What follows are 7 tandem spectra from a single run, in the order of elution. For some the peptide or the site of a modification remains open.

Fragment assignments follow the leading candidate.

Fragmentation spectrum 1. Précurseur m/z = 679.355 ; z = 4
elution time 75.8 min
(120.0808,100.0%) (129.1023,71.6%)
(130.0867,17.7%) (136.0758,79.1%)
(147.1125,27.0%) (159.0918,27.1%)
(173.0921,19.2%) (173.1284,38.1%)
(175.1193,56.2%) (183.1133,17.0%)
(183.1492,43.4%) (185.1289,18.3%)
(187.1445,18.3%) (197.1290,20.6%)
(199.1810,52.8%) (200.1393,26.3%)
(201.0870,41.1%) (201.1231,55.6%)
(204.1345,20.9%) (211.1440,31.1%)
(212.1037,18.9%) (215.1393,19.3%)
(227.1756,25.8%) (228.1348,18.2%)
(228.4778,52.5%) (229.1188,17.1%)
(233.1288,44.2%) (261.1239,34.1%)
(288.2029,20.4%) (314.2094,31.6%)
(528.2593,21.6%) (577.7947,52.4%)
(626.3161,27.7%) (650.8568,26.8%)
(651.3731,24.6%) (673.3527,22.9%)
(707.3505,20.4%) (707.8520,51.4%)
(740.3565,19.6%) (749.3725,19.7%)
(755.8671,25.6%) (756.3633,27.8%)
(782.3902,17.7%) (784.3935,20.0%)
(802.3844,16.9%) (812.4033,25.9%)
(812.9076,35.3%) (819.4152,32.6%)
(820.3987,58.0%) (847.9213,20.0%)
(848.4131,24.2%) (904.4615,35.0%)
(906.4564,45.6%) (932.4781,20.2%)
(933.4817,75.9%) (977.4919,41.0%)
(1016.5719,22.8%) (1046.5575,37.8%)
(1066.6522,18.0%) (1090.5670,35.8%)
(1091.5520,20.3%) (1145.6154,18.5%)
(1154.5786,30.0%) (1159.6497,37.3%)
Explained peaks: none
Peptide call: unknown

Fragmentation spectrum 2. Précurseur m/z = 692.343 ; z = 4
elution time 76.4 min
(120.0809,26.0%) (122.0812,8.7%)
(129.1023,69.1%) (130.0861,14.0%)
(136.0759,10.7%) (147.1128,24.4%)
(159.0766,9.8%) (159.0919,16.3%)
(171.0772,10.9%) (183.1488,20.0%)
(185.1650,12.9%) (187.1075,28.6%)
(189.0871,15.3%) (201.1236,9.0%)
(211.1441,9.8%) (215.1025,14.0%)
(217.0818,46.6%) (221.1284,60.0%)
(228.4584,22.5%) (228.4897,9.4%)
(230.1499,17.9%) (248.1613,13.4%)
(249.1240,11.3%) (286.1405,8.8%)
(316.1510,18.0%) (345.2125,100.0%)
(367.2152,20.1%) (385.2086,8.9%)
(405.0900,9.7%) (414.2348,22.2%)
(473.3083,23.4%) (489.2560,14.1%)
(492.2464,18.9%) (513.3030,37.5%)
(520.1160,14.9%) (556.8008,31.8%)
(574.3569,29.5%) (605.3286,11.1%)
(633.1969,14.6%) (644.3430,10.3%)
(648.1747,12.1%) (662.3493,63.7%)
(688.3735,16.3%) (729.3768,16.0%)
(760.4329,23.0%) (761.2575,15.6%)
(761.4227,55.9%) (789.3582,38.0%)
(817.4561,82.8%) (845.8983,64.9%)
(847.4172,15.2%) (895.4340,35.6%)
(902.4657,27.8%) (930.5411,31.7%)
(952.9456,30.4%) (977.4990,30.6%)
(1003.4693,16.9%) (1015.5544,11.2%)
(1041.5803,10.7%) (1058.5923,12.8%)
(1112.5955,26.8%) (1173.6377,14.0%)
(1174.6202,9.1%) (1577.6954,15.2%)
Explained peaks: 977.4990 y8; 489.2560 y8^2; 201.1236 a2; 120.0809 imm F
Peptide call: DLLDKVMEMADGIEVEDLPQFTTR via the M+1 peak, 25%

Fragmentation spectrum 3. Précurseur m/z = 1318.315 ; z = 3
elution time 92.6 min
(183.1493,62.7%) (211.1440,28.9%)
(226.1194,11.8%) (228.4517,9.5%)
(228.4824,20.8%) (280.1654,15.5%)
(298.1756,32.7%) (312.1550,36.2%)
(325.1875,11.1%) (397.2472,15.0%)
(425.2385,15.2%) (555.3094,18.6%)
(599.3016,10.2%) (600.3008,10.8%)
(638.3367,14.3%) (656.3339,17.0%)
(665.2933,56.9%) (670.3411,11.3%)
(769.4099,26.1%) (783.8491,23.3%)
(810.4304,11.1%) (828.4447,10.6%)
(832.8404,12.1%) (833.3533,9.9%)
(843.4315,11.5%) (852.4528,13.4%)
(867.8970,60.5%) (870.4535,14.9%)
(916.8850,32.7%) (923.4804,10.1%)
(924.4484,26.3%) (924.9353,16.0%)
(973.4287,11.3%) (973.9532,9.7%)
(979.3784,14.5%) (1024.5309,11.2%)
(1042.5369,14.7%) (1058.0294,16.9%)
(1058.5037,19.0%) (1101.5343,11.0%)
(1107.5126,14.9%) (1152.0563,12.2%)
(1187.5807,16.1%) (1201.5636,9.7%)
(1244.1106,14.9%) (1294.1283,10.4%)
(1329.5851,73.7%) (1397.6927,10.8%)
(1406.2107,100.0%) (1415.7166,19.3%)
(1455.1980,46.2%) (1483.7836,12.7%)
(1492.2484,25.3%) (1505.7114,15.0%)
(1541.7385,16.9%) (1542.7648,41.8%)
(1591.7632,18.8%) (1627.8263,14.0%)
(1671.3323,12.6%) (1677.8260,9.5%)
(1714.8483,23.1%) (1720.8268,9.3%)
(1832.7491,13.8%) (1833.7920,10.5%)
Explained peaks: 1294.1283 y25^2; 1677.8260 y33^2; 312.1550 b3 +VDP; 425.2385 b4 +I; 599.3016 b6 +SS; 656.3339 b7 +G; 769.4099 b8 +L; 870.4535 b9 +T; 1042.5369 b11 +AT; 852.4528 b9-H2O; 923.4804 b10-H2O; 1024.5309 b11-H2O; 397.2472 a4
Peptide call: VDPISSGLTATPQVLATSPAVLPAPAS(ph)PPRPFSCPDCGR, 25%; else VDPISSGLTATPQVLATSPAVLPAPASPPRPFS(ph)CPDCGR, 20%; else VDPISSGLTATPQVLATS(ph)PAVLPAPASPPRPFSCPDCGR, 10%

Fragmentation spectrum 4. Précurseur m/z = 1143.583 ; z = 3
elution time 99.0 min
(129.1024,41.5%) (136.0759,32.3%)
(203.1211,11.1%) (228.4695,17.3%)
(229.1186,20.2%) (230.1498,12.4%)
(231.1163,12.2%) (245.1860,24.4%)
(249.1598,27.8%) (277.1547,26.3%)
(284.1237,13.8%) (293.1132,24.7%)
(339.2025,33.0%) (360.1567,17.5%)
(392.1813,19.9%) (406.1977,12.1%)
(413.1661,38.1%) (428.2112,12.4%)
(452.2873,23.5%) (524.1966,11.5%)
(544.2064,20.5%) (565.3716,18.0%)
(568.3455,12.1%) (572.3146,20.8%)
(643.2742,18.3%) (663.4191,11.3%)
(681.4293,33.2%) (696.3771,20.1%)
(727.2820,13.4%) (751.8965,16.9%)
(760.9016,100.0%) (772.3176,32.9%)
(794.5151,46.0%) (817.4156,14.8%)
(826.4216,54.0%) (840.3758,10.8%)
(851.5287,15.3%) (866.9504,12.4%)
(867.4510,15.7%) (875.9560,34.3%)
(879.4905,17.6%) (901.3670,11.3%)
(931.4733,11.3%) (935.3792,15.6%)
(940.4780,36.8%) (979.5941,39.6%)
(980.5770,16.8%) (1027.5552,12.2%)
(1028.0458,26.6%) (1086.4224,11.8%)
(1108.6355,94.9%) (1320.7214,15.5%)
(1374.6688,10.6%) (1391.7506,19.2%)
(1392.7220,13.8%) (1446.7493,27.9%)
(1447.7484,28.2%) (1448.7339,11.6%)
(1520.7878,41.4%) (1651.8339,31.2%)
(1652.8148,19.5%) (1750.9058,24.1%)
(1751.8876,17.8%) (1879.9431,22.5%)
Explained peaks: none
Peptide call: no peptide assigned

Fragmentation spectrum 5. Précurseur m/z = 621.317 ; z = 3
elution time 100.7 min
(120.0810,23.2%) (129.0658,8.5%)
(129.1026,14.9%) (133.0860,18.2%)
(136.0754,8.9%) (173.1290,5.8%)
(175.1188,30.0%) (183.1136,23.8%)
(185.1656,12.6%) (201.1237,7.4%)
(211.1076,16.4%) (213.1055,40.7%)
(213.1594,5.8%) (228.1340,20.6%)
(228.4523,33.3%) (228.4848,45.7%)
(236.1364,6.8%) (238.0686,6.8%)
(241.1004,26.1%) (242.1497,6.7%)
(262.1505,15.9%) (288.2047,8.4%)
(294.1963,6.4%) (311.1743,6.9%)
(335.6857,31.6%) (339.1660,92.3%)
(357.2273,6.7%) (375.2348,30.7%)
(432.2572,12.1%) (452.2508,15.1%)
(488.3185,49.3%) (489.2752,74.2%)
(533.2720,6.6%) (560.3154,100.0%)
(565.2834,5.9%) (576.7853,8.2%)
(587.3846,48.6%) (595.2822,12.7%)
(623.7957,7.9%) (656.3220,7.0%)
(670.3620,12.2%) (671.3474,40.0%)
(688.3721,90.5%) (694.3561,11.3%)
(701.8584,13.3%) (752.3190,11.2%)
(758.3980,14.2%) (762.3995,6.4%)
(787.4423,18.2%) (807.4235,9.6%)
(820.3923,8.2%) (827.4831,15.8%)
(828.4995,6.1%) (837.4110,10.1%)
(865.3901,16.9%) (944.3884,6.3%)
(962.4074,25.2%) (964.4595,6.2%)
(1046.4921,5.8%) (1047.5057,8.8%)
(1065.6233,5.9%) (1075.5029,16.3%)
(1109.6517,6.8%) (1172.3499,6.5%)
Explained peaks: 175.1188 y1 +R; 288.2047 y2 +I; 375.2348 y3 +S; 488.3185 y4 +L; 688.3721 y6 +CP; 701.8584 y13^2; 837.4110 y16^2 +SSP; 1075.5029 b11; 357.2273 y3-H2O; 670.3620 y6-H2O; 671.3474 y6-NH3; 335.6857 y6-H2O^2
Peptide call: SVSSPATASMRPCPLSIR via the M+2 peak, 25%

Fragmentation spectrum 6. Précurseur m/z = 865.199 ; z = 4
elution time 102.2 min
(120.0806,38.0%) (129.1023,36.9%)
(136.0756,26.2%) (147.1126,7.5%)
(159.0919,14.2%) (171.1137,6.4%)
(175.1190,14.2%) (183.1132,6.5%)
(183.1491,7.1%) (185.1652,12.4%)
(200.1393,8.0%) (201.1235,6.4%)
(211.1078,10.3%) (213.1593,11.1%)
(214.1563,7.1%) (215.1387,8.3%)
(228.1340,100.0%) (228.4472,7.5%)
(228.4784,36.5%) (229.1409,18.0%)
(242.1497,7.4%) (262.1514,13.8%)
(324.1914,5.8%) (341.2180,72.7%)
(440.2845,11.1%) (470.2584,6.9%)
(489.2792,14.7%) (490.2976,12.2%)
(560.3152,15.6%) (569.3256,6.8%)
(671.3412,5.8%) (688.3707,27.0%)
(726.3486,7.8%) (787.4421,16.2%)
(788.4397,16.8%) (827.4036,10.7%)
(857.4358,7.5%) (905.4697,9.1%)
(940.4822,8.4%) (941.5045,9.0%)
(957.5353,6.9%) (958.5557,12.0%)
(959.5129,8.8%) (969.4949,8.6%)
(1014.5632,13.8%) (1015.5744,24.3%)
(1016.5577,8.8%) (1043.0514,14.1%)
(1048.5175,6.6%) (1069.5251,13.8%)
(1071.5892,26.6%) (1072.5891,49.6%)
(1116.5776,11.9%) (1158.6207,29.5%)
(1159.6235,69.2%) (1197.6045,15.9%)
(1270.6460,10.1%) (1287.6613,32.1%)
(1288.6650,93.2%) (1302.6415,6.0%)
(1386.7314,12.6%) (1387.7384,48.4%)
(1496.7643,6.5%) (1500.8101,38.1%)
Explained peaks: none
Peptide call: not identified

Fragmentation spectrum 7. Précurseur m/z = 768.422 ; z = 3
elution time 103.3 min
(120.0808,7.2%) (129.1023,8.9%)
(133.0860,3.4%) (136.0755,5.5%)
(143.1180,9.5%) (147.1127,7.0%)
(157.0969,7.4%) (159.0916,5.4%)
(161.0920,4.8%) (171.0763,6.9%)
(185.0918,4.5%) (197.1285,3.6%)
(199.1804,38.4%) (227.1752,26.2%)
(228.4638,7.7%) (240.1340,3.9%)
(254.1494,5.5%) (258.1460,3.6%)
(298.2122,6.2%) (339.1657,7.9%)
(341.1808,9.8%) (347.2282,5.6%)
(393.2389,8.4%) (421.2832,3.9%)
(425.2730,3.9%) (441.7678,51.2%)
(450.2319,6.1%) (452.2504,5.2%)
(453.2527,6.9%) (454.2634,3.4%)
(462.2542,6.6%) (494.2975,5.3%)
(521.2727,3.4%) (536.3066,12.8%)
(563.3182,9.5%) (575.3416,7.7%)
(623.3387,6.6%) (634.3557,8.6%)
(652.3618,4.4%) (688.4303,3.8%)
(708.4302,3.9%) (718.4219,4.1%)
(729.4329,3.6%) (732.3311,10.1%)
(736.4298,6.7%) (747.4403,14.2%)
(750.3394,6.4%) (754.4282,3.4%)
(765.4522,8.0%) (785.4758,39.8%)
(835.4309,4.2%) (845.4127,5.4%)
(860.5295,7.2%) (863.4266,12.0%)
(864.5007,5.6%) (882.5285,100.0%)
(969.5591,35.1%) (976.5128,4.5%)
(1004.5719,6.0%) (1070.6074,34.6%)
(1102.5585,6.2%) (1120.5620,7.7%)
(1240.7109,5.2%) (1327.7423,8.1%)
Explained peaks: 147.1127 y1 +K; 347.2282 y3 +SI; 462.2542 y4 +D; 575.3416 y5 +L; 785.4758 y7 +PL; 393.2389 y7^2; 882.5285 y8 +P; 441.7678 y8^2; 969.5591 y9 +S; 1070.6074 y10 +T; 1240.7109 y12 +GI; 1327.7423 y13 +S; 227.1752 b2 +LI; 298.2122 b3 +A; 750.3394 b7; 863.4266 b8 +L; 976.5128 b9 +I; 1120.5620 b11 +SG; 129.1023 y1-H2O; 454.2634 b5-H3PO4; 652.3618 b7-H3PO4; 732.3311 b7-H2O; 765.4522 b8-H3PO4; 845.4127 b8-H2O; 1102.5585 b11-H2O; 199.1804 a2; 835.4309 a8; 157.0969 SP-CO internal; 185.0918 SP internal; 240.1340 ISG-H2O internal; 258.1460 ISG internal; 421.2832 PPLL internal; 425.2730 PTLI internal; 536.3066 PPLLD internal; 623.3387 PPLLDS internal
Peptide call: LIASS(ph)PTLISGITSPPLLDSIK, 80%; else LIAS(ph)SPTLISGITSPPLLDSIK, 20%

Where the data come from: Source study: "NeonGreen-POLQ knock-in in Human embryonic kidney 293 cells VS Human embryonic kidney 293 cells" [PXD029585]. The sample derives from Homo sapiens. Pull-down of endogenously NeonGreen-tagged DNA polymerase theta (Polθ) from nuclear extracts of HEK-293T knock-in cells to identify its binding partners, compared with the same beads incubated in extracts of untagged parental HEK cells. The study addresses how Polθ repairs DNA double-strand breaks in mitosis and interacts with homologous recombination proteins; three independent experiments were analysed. Experimental condition: strain: HEK-293T; material: nuclear extract; extract: mNeonGreen-Trap immunoprecipitation. Digestion protease: trypsin. Recorded with HCD fragmentation (instrument: Orbitrap Exploris 480).